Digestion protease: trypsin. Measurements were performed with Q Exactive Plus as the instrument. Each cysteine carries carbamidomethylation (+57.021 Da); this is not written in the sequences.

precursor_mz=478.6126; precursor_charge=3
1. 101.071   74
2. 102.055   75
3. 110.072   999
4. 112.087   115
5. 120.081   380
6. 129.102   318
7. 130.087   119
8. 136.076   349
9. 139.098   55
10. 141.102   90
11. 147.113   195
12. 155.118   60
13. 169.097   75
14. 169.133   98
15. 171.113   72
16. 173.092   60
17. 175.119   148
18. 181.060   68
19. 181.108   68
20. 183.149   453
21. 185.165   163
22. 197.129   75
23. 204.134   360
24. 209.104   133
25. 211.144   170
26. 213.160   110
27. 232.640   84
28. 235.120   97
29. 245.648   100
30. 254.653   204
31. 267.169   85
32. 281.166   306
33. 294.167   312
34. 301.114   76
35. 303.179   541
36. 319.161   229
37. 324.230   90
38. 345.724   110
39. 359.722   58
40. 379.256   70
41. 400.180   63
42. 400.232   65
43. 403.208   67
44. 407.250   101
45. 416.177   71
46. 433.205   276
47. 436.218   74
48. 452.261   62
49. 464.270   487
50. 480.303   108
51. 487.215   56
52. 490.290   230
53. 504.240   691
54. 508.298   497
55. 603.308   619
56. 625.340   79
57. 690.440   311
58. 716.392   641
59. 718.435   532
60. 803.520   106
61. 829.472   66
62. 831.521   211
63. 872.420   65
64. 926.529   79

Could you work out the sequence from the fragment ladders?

The precursor at m/z 478.6126, charge 3+, has a neutral mass of 1432.816 Da.

y ions: C-terminus first, starting mass water plus a proton (19.018):
y1 147.113: +128.095 = K
y2 204.134: +57.021 = G
y3 319.161: +115.027 = D
y4 433.205: +114.044 = N
y5 504.240: +71.035 = A
y6 603.308: +99.068 = V
y7 716.392: +113.084 = L/I
y8 829.472: +113.080 = L/I
y9 926.529: +97.057 = P
Beyond the last y ion, up to the whole peptide (MH+): 507.29 = a gap (residues unknown)

The b series goes from the N-terminus, and its starting value is a proton (1.007):
b2 294.167: +293.160 = a gap (could be H + R, in either order)
b3 407.250: +113.083 = L/I
b4 508.298: +101.048 = T
b6 718.435: +210.137 = a gap (could be L/I + P, in either order)
b7 831.521: +113.086 = L/I

So far the sequence reads [293.160 Da]LTPLLVANDGK, with masses in place of the unread parts. Each L may be isoleucine.

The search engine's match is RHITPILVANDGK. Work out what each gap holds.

293.160 Da is RH, whose residues add up to 293.160.
Total: 1432.815 Da calculated, 1432.816 Da from the precursor.

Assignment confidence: almost certain, 99%
Peak labels: 147.113 is y1, 204.134 is y2, 319.161 is y3, 433.205 is y4, 504.240 is y5, 603.308 is y6, 716.392 is y7, 829.472 is y8, 926.529 is y9, 294.167 is b2, 407.250 is b3, 508.298 is b4, 254.653 is b4(2+), 303.179 is b5(2+), 718.435 is b6, 359.722 is b6(2+), 831.521 is b7, 129.102 is y1-H2O, 130.087 is y1-NH3, 416.177 is y4-NH3, 487.215 is y5-NH3, 490.290 is b4-H2O, 245.648 is b4-H2O(2+), 379.256 is a3, 480.303 is a4, 690.440 is a6, 803.520 is a7, 171.113 is VA internal, 183.149 is PI-CO internal, 185.165 is LV-CO internal, 211.144 is PI internal, 213.160 is LV internal, 301.114 is AND internal, 324.230 is PIL internal, 400.180 is VAND internal, 110.072 is imm(H), 112.087 is imm(R-NH3)